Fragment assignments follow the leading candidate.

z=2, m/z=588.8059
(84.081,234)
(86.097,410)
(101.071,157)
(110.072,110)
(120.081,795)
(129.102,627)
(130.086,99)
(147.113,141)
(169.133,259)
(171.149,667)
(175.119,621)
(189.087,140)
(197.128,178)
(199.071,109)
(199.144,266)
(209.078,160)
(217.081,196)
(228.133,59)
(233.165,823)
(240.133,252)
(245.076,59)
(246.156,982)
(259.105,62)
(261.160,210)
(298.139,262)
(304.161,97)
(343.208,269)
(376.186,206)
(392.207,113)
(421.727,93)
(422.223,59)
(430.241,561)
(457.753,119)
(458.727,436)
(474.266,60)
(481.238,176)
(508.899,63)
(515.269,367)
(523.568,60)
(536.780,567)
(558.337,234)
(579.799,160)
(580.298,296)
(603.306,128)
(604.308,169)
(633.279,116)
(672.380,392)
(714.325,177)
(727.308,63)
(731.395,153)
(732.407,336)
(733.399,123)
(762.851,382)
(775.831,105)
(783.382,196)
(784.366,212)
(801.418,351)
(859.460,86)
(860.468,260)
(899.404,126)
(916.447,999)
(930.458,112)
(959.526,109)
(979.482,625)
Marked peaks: {"175.119": "y1 +R", "246.156": "y2 +A", "343.208": "y3 +P", "430.241": "y4 +S", "558.337": "y5 +K", "672.380": "y6 +N", "801.418": "y7 +E", "916.447": "y8 +D", "458.727": "y8 2+", "515.269": "y9 2+ +L", "261.160": "b2 +FL", "376.186": "b3 +D", "392.207": "y7-H2O 2+", "233.165": "a2", "579.799": "parent-H2O 2+", "217.081": "int. DE-CO", "245.076": "int. DE", "84.081": "immonium K-NH3", "86.097": "immonium L/I", "120.081": "immonium F"}
Matches:
1) FLDENKSPAR | 99%
Modified residues: none
Elemental formula: C51H81N15O17
Theoretical neutral mass: 1175.5935 Da
Mass error: +3.2 ppm
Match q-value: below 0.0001
Measured neutral mass: 1175.597 Da

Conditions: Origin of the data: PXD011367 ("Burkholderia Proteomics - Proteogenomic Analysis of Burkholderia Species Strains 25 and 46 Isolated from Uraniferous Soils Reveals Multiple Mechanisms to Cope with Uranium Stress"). Source organism: Burkholderia sp. H5.7(2011). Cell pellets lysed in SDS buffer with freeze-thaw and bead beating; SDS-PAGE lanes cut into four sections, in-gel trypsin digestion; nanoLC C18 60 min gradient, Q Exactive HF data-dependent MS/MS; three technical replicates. Recorded for this sample: strain: SRS-46; genome: SAMN08567954; material: cells; treatment: uranyl nitrate; dose: 1000 µM uranium; time: 1 day; medium: 4 M medium with 0.04% yeast extract. Digestion: trypsin.